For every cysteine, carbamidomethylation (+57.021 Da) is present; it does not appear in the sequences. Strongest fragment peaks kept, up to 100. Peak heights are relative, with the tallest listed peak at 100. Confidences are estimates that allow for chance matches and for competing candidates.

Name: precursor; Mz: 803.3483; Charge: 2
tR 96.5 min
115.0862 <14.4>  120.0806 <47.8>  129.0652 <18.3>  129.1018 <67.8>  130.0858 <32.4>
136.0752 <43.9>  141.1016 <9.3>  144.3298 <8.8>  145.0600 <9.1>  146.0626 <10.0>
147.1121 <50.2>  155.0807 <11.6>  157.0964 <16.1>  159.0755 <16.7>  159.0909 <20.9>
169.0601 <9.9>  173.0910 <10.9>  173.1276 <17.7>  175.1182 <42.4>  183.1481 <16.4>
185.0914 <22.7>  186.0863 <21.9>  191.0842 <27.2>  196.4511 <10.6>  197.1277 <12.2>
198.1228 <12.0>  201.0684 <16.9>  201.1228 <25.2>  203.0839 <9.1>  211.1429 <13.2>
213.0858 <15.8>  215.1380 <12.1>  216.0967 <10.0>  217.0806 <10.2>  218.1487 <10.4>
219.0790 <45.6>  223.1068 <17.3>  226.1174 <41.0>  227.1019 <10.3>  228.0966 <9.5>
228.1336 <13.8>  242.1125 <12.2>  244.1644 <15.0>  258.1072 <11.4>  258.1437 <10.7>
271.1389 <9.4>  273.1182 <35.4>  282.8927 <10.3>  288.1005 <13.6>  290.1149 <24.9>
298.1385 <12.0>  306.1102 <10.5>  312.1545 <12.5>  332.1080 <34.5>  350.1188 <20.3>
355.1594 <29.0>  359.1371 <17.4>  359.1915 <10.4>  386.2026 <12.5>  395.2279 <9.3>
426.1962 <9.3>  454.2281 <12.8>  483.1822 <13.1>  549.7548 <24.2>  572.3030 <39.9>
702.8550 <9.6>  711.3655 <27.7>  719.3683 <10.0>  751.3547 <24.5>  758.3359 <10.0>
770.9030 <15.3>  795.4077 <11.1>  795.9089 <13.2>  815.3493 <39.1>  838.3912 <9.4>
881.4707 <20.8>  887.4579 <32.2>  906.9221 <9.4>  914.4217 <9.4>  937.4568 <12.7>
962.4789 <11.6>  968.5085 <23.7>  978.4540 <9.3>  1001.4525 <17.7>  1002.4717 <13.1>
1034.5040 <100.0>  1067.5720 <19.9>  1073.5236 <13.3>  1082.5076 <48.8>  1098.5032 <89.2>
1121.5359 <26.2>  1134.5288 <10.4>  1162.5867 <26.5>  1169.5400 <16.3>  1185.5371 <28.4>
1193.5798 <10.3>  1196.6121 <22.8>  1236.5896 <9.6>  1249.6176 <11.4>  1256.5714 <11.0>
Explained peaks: 175.1182 -> y(1) +R, 758.3359 -> y(6), 815.3493 -> y(7) +G, 914.4217 -> y(8) +V, 1001.4525 -> y(9) +S, 1098.5032 -> y(10) +P, 549.7548 -> y(10)++, 1185.5371 -> y(11) +S, 1256.5714 -> y(12) +A, 219.0790 -> b(2) +MS, 350.1188 -> b(3) +M, 751.3547 -> y(7)-CH4SO, 937.4568 -> y(9)-CH4SO, 1034.5040 -> y(10)-CH4SO, 1121.5359 -> y(11)-CH4SO, 201.0684 -> b(2)-H2O, 332.1080 -> b(3)-H2O, 191.0842 -> a(2), 290.1149 -> internal SMA, 120.0806 -> imm. F
Suggested sequence: MSMASPSVGSM[+15.9949]FMAR, tentative; MSMASPSVGSMFM[+15.9949]AR, tentative
From protein: Keratin 5 (LOC115584555, A0A671UA90)

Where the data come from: The sample is from Sparus aurata. Enzyme: trypsin. The instrument used was Q Exactive.